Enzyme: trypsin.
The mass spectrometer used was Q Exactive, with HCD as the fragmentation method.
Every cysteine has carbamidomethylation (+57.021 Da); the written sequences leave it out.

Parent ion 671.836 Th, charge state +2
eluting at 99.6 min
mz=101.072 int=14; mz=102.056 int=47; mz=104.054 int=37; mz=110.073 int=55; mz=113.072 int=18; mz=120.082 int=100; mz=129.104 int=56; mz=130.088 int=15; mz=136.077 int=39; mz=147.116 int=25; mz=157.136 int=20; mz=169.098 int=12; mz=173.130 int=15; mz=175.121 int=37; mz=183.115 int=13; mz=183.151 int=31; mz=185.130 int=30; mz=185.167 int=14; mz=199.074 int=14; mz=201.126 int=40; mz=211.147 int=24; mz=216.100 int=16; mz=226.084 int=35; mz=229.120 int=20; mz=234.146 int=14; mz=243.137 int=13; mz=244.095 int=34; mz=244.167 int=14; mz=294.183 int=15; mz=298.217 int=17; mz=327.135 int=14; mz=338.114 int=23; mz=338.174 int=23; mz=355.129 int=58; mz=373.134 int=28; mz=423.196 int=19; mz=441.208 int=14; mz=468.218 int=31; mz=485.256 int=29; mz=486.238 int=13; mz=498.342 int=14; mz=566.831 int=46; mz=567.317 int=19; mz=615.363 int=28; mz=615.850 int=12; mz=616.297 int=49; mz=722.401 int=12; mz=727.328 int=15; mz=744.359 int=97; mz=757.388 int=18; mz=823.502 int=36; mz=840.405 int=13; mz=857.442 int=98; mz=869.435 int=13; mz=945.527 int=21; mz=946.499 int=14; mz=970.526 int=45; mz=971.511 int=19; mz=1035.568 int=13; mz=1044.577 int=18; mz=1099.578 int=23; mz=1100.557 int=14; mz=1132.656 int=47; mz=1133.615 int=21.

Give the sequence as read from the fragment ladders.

Precursor neutral mass is 1341.657 Da (m/z 671.836, charge state 2+).

y series from the C-terminal end, starting value H2O + H+ (19.018):
y1 175.121: +156.103 = R
y3 485.256: +310.135 = a gap, perhaps F + Y
y4 616.297: +131.041 = M
y5 744.359: +128.062 = Q
y6 857.442: +113.083 = L/I
y7 970.526: +113.084 = L/I
y8 1099.578: +129.052 = E
Going from the last y ion to the whole peptide (MH+): 243.09 = a gap, perhaps D + Q, or E + N, or G + W

From these steps alone: {243.09}ELLQM{310.135}R. I and L are not distinguished.

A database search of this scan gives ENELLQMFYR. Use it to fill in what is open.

243.09 Da is EN, whose residues add up to 243.086.
310.135 Da is FY, whose residues add up to 310.132.
Calculated mass 1341.639 Da; observed 1341.657 Da.

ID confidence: 99%
Fragment matches:
| m/z | ion |
|---|---|
| 120.082 | immonium F |
| 857.442 | y6 |
| 744.359 | y5 |
| 355.129 | b3-H2O |
| 616.297 | y4 |
| 102.056 | a1 |
| 970.526 | y7 |
| 136.077 | immonium Y |
| 104.054 | immonium M |
| 175.121 | y1 |
| 226.084 | b2-H2O |
| 244.095 | b2 |
| 468.218 | b4-H2O |
| 485.256 | y3 |
| 1099.578 | y8 |
| 216.100 | a2 |
| 727.328 | y5-NH3 |
| 101.072 | immonium Q |
| 840.405 | b7-H2O |
| 243.137 | int(EL) |